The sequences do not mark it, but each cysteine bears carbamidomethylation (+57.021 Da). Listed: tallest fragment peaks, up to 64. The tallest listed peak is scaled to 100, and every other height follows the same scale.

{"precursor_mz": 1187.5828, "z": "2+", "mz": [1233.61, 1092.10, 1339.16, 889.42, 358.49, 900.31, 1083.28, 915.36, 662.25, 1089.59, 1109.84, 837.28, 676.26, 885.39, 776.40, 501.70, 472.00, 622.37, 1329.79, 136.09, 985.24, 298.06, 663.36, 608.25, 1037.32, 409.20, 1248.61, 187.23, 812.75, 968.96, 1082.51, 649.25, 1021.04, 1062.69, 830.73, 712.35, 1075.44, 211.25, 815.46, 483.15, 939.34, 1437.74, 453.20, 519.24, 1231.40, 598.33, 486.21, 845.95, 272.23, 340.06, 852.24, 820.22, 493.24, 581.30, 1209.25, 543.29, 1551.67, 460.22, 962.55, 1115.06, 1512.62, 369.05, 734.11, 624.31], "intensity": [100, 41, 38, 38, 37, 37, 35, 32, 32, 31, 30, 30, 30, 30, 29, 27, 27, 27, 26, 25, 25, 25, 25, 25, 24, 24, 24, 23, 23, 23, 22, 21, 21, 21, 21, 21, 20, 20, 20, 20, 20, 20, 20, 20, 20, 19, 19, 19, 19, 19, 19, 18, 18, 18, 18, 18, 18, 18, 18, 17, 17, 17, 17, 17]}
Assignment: GNANLQLIDSDGSTVLNTSANGGR
Est. probability: 90%
PTMs: none
Formula: C95H160N32O39
Bond coverage: 7 of 23
Taxon: Trichodesmium erythraeum
Assigned peaks: 662.25 [y7], 776.40 [y8], 889.42 [y9], 1089.59 [y11], 1233.61 [y13], 598.33 [b6], 939.34 [b9], 272.23 [y3-NH3], 543.29 [y6-H2O], 340.06 [b4-NH3], 453.20 [b5-NH3], 581.30 [b6-NH3]

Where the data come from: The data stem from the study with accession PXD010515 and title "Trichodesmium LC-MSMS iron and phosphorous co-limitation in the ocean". Organism(s): Trichodesmium erythraeum IMS101. Conditions of this sample: strain: IMS101. Protein cleavage by trypsin. The mass spectrometer used for acquisition was Orbitrap Fusion. Expect fragment mass errors of up to 0.5 m/z.